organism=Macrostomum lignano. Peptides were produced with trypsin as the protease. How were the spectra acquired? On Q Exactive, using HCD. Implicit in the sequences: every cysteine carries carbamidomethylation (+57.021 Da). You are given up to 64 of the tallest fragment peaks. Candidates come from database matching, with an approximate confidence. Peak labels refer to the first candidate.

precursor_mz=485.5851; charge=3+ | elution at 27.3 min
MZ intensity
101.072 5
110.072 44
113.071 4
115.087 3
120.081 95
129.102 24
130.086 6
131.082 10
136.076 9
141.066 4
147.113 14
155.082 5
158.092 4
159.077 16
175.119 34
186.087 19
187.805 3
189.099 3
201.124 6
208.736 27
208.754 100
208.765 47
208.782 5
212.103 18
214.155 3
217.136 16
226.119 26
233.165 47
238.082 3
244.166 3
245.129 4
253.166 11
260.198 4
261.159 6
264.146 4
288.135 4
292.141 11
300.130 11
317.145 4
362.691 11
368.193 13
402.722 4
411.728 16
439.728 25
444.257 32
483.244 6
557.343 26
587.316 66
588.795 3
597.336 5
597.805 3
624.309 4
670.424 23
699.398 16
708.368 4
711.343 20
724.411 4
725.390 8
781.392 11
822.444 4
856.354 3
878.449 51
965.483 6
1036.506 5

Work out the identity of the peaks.
175.119 → y1 +R
587.316 → y5
362.691 → y6++ +H
781.392 → y7 +G
878.449 → y8 +P
439.728 → y8++
261.159 → b2 +IF
965.483 → b10
483.244 → b10++
158.092 → y1-NH3
588.795 → y12-H2O++
233.165 → a2
131.082 → int GT-CO
141.066 → int GT-H2O
155.082 → int PG
159.077 → int GT
292.141 → int PGH
317.145 → int GTAS
110.072 → H immonium
120.081 → F immonium

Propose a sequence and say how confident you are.
IFGTASPGHPSVER
Estimated probability: 99%
Likely interfering peptide: GGGQIIPTAR, 2+, precursor 485.28. Ions: b4 300.130, y4 444.257, y5 557.343, y6 670.424